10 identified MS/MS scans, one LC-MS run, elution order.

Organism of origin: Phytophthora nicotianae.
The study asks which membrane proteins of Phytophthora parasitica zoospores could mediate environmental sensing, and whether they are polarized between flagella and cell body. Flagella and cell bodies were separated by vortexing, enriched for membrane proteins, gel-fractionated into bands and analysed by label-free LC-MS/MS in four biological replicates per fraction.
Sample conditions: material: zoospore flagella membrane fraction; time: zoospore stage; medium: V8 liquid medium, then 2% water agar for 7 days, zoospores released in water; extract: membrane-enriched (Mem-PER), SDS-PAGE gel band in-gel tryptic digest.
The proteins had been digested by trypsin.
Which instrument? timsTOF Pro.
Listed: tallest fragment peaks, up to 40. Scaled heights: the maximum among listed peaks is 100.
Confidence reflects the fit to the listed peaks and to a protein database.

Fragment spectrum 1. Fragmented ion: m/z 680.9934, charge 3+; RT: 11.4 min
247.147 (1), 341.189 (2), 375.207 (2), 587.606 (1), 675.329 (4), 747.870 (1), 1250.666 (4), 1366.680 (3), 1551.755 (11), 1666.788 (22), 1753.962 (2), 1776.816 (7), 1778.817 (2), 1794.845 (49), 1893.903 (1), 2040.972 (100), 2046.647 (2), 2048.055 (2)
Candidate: FVQDGEDTGRPASPPSPQR [0.90]
Modified residues: none
Theoretical neutral mass: 2039.9661 Da
Annotated peaks: b_2+ (247.147), y_6++ (341.189), b_3+ (375.207), p-NH3+++ (675.329), y_14++ (747.870), y_12+ (1250.666), y_15+ (1551.755), y_16+ (1666.788), y_17-H2O+ (1776.816), y_17+ (1794.845), y_18+ (1893.903), p+ (2040.972)

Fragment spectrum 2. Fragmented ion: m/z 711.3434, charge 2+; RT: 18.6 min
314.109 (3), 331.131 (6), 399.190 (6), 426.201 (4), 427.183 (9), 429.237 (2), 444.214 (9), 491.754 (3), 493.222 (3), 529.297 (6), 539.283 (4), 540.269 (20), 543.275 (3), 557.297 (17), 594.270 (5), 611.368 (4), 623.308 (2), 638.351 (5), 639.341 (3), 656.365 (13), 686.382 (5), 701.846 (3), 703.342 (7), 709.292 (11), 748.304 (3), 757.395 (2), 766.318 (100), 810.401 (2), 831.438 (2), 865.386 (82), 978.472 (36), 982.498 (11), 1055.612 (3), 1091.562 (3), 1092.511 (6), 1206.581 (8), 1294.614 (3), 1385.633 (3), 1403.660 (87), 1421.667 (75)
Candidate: QSDLLVGDTTGC(cam)R [0.99]
Modified residues: carbamidomethylation on C12
Theoretical neutral mass: 1420.6616 Da
Annotated peaks: b_3+ (331.131), b_4-H2O+ (426.201), b_4-NH3+ (427.183), int. SDLL (429.237), b_4+ (444.214), y_4+ (493.222), a_5+ (529.297), b_5-H2O+ (539.283), b_5-NH3+ (540.269), b_5+ (557.297), y_5+ (594.270), b_6-H2O+ (638.351), b_6-NH3+ (639.341), b_6+ (656.365), y_6+ (709.292), y_7-H2O+ (748.304), y_7+ (766.318), b_8-H2O+ (810.401), y_8+ (865.386), y_9+ (978.472), y_10+ (1091.562), y_11+ (1206.581)

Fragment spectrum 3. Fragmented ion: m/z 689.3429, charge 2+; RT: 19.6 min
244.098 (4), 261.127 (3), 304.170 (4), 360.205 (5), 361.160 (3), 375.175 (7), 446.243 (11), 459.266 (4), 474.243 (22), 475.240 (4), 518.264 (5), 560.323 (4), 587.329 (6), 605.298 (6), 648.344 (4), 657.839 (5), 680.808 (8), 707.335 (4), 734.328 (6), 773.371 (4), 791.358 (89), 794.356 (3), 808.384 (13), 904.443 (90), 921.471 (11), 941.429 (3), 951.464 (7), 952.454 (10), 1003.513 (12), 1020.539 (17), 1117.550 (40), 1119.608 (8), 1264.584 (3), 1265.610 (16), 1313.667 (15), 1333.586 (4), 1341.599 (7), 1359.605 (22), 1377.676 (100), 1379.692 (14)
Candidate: IM(ox)NVIGESVDER [0.99]
Modified residues: oxidation on M2
Theoretical neutral mass: 1376.6606 Da
Annotated peaks: b_2+ (261.127), b_3+ (375.175), a_4+ (446.243), b_4+ (474.243), y_4+ (518.264), b_5+ (587.329), y_5+ (605.298), y_6+ (734.328), b_7+ (773.371), y_7+ (791.358), y_8+ (904.443), y_9+ (1003.513), y_10+ (1117.550), y_11+ (1264.584), p+ (1377.676)

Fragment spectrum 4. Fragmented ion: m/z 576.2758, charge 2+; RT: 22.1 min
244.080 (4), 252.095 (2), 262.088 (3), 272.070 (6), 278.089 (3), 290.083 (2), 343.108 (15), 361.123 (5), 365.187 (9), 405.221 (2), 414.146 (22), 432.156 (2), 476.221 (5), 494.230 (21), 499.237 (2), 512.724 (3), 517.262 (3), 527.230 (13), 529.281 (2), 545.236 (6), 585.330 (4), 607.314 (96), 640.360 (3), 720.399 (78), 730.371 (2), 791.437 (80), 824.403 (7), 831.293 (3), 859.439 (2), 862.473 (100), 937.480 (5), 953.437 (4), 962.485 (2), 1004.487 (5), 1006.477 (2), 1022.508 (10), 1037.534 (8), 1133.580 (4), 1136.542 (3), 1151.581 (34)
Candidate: EC(cam)AAILESMK [0.99]
Modified residues: carbamidomethylation on C2
Theoretical neutral mass: 1150.5362 Da
Annotated peaks: a_2+ (262.088), b_2-H2O+ (272.070), b_2+ (290.083), b_3-H2O+ (343.108), b_3+ (361.123), y_3+ (365.187), b_4-H2O+ (414.146), b_4+ (432.156), y_4-H2O+ (476.221), y_4+ (494.230), b_5-H2O+ (527.230), b_5+ (545.236), y_5+ (607.314), y_6+ (720.399), y_7+ (791.437), y_8+ (862.473), y_9-H2O+ (1004.487), y_9+ (1022.508)

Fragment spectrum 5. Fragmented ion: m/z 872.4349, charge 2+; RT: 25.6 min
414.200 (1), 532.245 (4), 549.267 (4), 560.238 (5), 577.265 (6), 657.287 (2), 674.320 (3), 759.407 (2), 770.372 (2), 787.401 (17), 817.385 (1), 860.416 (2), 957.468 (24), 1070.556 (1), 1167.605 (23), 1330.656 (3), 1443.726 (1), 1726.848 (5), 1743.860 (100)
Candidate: LGENYPLPPTDEGVSR [0.90]
Modified residues: none
Theoretical neutral mass: 1742.8475 Da
Annotated peaks: b_4+ (414.200), a_5+ (549.267), b_5-NH3+ (560.238), b_5+ (577.265), b_6-NH3+ (657.287), b_6+ (674.320), a_7+ (759.407), b_7-NH3+ (770.372), b_7+ (787.401), y_8+ (860.416), y_9+ (957.468), y_10+ (1070.556), y_11+ (1167.605), p+ (1743.860)

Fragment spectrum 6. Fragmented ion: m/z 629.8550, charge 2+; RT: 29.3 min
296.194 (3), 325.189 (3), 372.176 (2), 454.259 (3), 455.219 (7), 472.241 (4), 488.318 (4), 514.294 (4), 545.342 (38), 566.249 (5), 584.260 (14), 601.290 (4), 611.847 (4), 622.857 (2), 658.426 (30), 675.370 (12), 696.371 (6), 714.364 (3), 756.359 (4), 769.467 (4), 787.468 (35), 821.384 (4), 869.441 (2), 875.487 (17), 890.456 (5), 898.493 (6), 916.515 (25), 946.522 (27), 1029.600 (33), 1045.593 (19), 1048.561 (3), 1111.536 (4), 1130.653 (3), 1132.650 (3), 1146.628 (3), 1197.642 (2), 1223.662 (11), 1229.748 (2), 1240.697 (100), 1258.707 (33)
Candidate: QTLEEIGTVLR [0.99]
Modified residues: none
Theoretical neutral mass: 1257.6929 Da
Annotated peaks: b_3-H2O+ (325.189), int. LEE (372.176), b_4-NH3+ (455.219), b_4+ (472.241), y_4+ (488.318), y_5+ (545.342), b_5-NH3+ (584.260), b_5+ (601.290), y_6+ (658.426), b_6+ (714.364), y_7-H2O+ (769.467), y_7+ (787.468), y_8-H2O+ (898.493), y_8+ (916.515), y_9+ (1029.600), y_10+ (1130.653), p+ (1258.707)
Probable second peptide in the scan: LTVASLTELNAK [z=2] - y_6+ (675.370), y_8+ (875.487), y_9+ (946.522), y_10+ (1045.593)

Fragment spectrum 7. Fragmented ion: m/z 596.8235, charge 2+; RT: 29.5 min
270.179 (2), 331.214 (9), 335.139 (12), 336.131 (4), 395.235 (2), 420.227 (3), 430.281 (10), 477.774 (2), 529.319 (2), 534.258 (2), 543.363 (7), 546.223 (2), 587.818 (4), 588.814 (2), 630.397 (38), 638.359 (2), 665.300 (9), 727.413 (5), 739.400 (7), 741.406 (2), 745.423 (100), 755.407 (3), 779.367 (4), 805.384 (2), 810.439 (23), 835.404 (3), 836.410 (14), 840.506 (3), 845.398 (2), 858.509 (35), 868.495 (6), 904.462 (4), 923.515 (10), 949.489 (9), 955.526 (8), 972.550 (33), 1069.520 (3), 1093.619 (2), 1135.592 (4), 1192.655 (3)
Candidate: GYNIDSLVVGR [0.99]
Modified residues: none
Theoretical neutral mass: 1191.6248 Da
Annotated peaks: y_3+ (331.214), b_3+ (335.139), y_4+ (430.281), y_9-H2O++ (477.774), y_5+ (543.363), b_5-NH3+ (546.223), p-H2O++ (587.818), y_6+ (630.397), y_7-H2O+ (727.413), y_7+ (745.423), y_8-H2O+ (840.506), b_8-NH3+ (845.398), y_8+ (858.509), y_9-NH3+ (955.526), y_9+ (972.550)

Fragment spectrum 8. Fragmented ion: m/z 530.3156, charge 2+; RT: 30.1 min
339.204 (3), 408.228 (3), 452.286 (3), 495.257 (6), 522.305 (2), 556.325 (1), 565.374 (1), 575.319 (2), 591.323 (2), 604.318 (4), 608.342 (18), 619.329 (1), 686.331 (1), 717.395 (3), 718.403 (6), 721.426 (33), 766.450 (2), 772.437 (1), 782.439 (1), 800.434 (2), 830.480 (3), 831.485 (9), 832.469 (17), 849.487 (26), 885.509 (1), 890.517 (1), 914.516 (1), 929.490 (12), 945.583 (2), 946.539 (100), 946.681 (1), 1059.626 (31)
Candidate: IPQILSNFK [0.99]
Modified residues: none
Theoretical neutral mass: 1058.6124 Da
Annotated peaks: b_3+ (339.204), y_3+ (408.228), b_4+ (452.286), y_4+ (495.257), b_5+ (565.374), y_5+ (608.342), y_6+ (721.426), b_7+ (766.450), y_7+ (849.487), y_8+ (946.539), p+ (1059.626)

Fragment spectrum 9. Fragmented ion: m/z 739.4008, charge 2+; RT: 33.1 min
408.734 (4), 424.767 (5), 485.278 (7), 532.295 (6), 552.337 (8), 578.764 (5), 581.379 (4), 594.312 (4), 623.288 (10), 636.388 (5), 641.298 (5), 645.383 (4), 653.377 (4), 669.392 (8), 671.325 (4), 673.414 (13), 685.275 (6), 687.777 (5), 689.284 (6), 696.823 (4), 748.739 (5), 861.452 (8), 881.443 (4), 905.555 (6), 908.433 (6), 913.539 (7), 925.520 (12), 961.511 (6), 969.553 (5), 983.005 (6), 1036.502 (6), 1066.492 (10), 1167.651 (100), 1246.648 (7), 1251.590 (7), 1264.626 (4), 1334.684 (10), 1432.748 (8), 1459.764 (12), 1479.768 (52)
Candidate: FYPTGPVALLPM(ox)R [0.90]
Modified residues: oxidation on M12
Theoretical neutral mass: 1476.7799 Da
Annotated peaks: y_9++ (485.278), y_4+ (532.295), y_5-CH4SO+ (581.379), y_5+ (645.383), y_9-CH4SO+ (905.555), y_9+ (969.553), y_11+ (1167.651)

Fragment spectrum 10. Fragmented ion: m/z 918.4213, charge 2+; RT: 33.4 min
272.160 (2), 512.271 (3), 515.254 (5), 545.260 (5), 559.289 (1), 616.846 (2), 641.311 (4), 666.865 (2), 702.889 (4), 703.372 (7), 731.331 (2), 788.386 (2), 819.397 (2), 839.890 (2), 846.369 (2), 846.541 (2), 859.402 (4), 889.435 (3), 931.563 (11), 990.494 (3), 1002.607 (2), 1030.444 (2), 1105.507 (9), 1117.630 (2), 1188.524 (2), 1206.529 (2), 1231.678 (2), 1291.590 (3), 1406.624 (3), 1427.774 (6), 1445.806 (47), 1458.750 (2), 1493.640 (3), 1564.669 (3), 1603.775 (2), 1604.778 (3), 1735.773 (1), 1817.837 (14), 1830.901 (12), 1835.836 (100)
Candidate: TGLASDWDTTFETYTK [0.99]
Modified residues: none
Theoretical neutral mass: 1834.8261 Da
Annotated peaks: b_3+ (272.160), y_4+ (512.271), b_6+ (545.260), y_5+ (641.311), b_7+ (731.331), y_6+ (788.386), b_8+ (846.369), y_7+ (889.435), y_8+ (990.494), b_10-H2O+ (1030.444), y_9+ (1105.507), y_10+ (1291.590), y_11+ (1406.624), y_12+ (1493.640), y_13+ (1564.669), p+ (1835.836)